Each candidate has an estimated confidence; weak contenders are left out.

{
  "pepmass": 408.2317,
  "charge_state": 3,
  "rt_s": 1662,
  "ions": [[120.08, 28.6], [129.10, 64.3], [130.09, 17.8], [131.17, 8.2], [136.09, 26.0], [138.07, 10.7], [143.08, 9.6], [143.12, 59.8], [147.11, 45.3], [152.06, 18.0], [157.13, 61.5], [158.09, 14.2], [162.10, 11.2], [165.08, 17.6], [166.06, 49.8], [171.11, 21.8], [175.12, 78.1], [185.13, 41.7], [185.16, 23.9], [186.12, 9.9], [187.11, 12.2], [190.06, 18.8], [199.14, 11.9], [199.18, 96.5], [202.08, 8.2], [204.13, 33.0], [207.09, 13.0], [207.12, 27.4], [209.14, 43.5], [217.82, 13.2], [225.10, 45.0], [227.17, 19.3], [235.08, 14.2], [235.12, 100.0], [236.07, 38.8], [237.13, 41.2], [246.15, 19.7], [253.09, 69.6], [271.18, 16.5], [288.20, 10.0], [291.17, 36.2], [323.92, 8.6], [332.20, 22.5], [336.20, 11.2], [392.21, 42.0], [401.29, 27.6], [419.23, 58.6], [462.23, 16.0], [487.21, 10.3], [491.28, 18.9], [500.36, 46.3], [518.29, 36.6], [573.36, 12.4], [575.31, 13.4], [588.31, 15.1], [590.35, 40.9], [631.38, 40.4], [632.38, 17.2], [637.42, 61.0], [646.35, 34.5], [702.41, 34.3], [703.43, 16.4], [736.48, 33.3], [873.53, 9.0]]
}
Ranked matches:
- DHPHVHVILR	99%
Chemical formula: C55H87N19O13
Precursor mass error: +0.2 ppm
Explained intensity: 23%
Cleavages seen: 8 of 9
Protein's organism: Proteus mirabilis
Precursor neutral mass: 1221.673 Da
Residues the ladder does not order: D1-H2
Peak assignments: 175.12 [y1+ +R]; 288.20 [y2+ +L]; 401.29 [y3+ +I]; 500.36 [y4+ +V]; 637.42 [y5+ +H]; 736.48 [y6+ +V]; 873.53 [y7+ +H]; 253.09 [b2+ +DH]; 487.21 [b4+ +PH]; 158.09 [y1-NH3+]; 271.18 [y2-NH3+]; 235.08 [b2-H2O+]; 225.10 [a2+]
Probably co-isolated: IALVSGGAK/2 at m/z 408.25, with 147.11 [y1+]; 185.13 [b2+]; 332.20 [y4+]; 419.23 [y5+]; 518.29 [y6+]; 631.38 [y7+]; 702.41 [y8+]

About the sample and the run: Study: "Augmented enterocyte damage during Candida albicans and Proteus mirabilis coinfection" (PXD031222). Species in the dataset: Candida albicans and Proteus mirabilis HI4320. Sample details: strain: HI4320; medium: KBM cell culture medium; treatment: none (unconditioned medium); time: 5 h. Proteins were subjected to digestion with trypsin. Mass spectrometer used: Q Exactive HF.